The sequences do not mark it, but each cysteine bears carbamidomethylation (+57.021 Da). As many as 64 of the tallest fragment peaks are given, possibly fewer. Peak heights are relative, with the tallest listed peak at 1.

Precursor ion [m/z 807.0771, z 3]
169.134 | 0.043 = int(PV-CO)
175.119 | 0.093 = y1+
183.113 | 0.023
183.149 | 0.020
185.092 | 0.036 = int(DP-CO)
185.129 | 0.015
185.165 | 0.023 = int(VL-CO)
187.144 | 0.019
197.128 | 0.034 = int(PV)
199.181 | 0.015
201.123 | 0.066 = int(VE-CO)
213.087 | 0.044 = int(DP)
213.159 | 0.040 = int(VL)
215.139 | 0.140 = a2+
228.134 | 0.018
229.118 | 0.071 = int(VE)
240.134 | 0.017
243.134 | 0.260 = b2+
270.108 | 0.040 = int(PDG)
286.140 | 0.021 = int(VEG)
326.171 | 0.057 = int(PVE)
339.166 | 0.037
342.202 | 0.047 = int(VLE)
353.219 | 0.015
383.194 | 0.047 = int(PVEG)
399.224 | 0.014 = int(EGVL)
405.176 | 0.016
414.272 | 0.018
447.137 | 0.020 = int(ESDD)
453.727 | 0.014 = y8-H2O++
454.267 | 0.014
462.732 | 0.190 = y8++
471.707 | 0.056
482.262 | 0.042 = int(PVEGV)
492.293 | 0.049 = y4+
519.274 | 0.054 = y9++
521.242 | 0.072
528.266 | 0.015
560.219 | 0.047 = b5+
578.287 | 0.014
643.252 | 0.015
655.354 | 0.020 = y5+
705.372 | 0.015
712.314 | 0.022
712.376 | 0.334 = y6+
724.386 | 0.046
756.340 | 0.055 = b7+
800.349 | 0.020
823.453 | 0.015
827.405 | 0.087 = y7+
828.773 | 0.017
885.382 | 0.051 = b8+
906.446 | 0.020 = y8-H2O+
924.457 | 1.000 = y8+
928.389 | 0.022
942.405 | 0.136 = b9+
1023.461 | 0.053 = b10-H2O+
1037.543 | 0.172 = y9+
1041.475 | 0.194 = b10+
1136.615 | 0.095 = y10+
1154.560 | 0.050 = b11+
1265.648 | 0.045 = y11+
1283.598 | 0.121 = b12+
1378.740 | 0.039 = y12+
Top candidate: IESDDPVEGVLEVLPDGYGFLR
Chance of being right: 0.99
Other candidates: none
PTMs: none | Theoretical neutral mass: 2418.1955 Da | Intensity explained: 88% | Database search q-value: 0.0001 | Species: Acetivibrio thermocellus | Measured neutral mass: 2418.209 Da

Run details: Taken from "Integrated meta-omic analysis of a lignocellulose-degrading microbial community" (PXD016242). Sample details: organism: SEM1b microbial consortium (Ruminiclostridium thermocellum, Coprothermobacter proteolyticus, Methanothermobacter thermautotrophicus and others); material: cells from culture; medium: spruce cellulose medium; time: 23 h. Digest: trypsin. Instrument: Q Exactive, HCD.